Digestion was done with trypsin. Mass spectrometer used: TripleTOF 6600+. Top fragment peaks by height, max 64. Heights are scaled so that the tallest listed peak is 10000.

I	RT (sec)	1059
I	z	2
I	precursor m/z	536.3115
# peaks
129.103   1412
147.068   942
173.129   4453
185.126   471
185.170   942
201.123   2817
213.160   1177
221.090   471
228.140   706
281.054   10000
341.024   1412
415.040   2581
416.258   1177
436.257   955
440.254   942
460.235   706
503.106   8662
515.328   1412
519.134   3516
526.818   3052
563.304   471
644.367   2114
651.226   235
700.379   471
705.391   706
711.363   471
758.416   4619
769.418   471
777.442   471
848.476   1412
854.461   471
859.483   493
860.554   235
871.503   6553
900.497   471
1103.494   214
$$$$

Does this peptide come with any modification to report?
No modification to report.

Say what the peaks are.
m/z 173.129: a2
m/z 201.123: b2
m/z 416.258: y3
m/z 436.257: y7(2+)
m/z 515.328: y4
m/z 644.367: y5
m/z 758.416: y6
m/z 854.461: y7-NH3
m/z 871.503: y7

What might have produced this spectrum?
TVLNEVQIR
Reliability: 0.99
Other contenders: nothing close

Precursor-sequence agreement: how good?
The calculated m/z equals 536.3115; accordingly, the error equals 0.0 ppm.

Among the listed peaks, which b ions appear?
b2.

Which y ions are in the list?
y3, y4, y5, y6 and y7.

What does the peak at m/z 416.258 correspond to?
m/z 416.258 is identified as y3, representing the last 3 residues (QIR), charge 1+.